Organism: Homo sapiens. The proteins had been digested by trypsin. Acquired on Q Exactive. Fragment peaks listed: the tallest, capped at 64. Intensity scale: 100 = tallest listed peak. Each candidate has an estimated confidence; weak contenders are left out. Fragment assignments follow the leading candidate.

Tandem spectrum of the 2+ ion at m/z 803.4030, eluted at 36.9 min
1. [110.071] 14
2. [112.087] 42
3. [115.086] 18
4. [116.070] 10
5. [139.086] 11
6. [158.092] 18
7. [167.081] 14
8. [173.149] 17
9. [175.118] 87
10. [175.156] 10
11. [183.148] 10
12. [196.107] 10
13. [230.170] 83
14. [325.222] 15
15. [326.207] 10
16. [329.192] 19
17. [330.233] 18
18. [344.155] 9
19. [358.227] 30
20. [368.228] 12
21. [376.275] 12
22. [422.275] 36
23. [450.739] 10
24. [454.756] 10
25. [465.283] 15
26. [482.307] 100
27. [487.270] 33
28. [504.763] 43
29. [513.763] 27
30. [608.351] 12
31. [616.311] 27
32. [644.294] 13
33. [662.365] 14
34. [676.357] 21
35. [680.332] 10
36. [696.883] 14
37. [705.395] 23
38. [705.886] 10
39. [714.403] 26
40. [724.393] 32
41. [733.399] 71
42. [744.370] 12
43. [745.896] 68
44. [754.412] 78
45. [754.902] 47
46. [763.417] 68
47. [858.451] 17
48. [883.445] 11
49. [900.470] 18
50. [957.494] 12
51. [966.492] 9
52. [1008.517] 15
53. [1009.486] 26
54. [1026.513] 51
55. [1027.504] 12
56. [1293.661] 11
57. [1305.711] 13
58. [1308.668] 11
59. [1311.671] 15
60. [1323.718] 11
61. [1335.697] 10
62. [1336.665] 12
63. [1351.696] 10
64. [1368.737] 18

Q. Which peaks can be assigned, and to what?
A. 175.118 [y1 +R], 482.307 [y4 +PPL], 358.227 [b1 +[TMT6plex]-Q], 487.270 [b2 +E], 616.311 [b3 +E], 744.370 [b4 +Q], 900.470 [b5 +R], 450.739 [b5^2+], 957.494 [b6 +G], 158.092 [y1-NH3], 368.228 [y3-NH3], 465.283 [y4-NH3], 608.351 [y6-H3PO4], 883.445 [b5-NH3], 1026.513 [b7-H3PO4], 513.763 [b7-H3PO4^2+], 330.233 [a1], 754.412 [parent-H3PO4^2+], 112.087 [imm(R-NH3)], 230.170 [tag ion]

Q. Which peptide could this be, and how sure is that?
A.
- [TMT6plex]-QEEQRGS[Phospho]PPLR	0.99

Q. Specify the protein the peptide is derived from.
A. Ganglioside-induced differentiation-associated protein 1 (GDAP1, Q8TB36), residues 5 to 15.

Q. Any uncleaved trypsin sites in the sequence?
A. missed=1; after R5.

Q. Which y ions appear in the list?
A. y1 and y4.

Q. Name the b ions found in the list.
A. b1, b2, b3, b4, b5 and b6.